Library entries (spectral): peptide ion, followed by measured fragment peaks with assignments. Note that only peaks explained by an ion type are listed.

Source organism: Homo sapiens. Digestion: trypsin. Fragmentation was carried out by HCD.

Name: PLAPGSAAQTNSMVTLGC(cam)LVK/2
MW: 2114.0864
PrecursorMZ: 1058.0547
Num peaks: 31
183.149 14 a2
211.144 27 b2
242.113 6 PGS internal
246.181 6 y2
282.181 23 b3
313.151 13 APGS internal
384.188 10 PGSAA internal
512.247 13 PGSAAQ internal
519.296 6 y4
576.317 25 y5
594.324 8 b7
665.361 5 b8
689.402 11 y6
790.449 27 y7
889.517 10 y8
894.460 5 b10
908.954 16 y18-NH3 2+
917.462 100 y18 2+
952.982 21 y19 2+
1020.557 10 y9
1049.543 5 precursor-NH3 2+
1107.590 15 y10
1221.632 17 y11
1322.680 32 y12
1325.652 5 b14
1433.715 7 y13-NH3
1450.737 19 y13
1521.774 25 y14
1592.810 12 y15
1679.840 5 y16
1833.917 30 y18
Conf.: 99%

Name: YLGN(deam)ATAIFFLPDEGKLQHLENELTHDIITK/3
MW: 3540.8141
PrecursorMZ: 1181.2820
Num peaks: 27
249.160 29 a2
277.154 13 b2
474.327 10 y4
520.240 8 b5
527.248 8 PDEGK internal
589.355 10 y5
603.276 14 b6-H2O
674.314 22 b7-H2O
692.325 24 b7
787.396 15 b8-H2O
805.403 10 b8
827.459 10 y7
1059.559 17 y18 2+
1156.595 9 y20-H2O 2+
1157.097 16 y20-NH3 2+
1165.600 76 y20 2+
1222.141 24 y21 2+
1295.675 39 y22 2+
1312.675 13 y11
1369.209 100 y23 2+
1425.751 34 y12
1461.273 19 y25 2+
1461.771 41 y25 2+ isotope
1511.798 12 y26 2+
1512.296 31 y26 2+ isotope
1545.779 10 y13-NH3
1562.811 11 y13
Conf.: 95%

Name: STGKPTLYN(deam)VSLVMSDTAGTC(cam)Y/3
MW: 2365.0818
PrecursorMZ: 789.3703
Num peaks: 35
173.128 12 SL-CO internal
182.081 44 y1
186.124 24 GK internal
187.108 11 VS internal
189.087 17 b2
201.123 15 SL internal
262.086 17 TC(cam) internal
300.192 12 VSL internal
324.101 27 y2-H2O
342.112 100 y2
473.238 10 b9-H2O 2+
482.171 23 y4-H2O
482.244 16 b9 2+
531.779 10 b10 2+
553.208 13 y5-H2O
566.289 42 b11-H2O 2+
571.219 16 y5
575.294 16 b11 2+
590.282 12 PTLYN(deam) internal
622.832 10 b12-H2O 2+
623.332 11 b12-H2O 2+ isotope
685.388 35 b7
689.351 10 PTLYN(deam)V internal
848.451 35 b8
856.315 10 y8-H2O
874.324 15 y8
963.480 61 b9
987.354 11 y9-H2O
1005.366 12 y9
1062.549 20 b10
1131.568 61 b11-H2O
1149.581 33 b11
1244.655 12 b12-H2O
1262.664 36 b12
1361.731 21 b13
Conf.: 99%

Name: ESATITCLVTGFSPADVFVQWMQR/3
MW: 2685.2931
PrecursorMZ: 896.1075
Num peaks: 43
159.091 6 imm. W
169.097 5 PA internal
175.119 16 y1
256.129 6 SPA internal
270.108 5 b3-H2O
284.124 36 PAD internal
286.151 5 y2-NH3
303.177 19 y2
318.148 8 ITC internal
371.156 42 b4-H2O
383.192 14 PADV internal
389.166 5 b4
393.177 6 TGFS internal
434.218 27 y3
484.240 19 b5-H2O
530.261 10 PADVF internal
585.288 7 b6-H2O
620.297 47 y4
629.330 6 PADVFV internal
688.297 13 b7-H2O
688.843 16 y11 2+
706.308 5 b7
731.331 9 y5-NH3
748.356 68 y5
801.381 17 b8-H2O
819.395 9 b8
847.424 67 y6
900.450 12 b9-H2O
918.461 9 b9
977.471 5 y7-NH3
994.493 100 y7
1058.520 7 b11-H2O
1093.560 33 y8
1191.566 5 y9-NH3
1208.589 34 y9
1223.596 5 b12
1279.624 16 y10
1359.654 7 y11-NH3
1376.677 91 y11
1463.708 28 y12
1667.802 6 y14
1668.798 9 y14 isotope
1768.850 9 y15
Conf.: 99%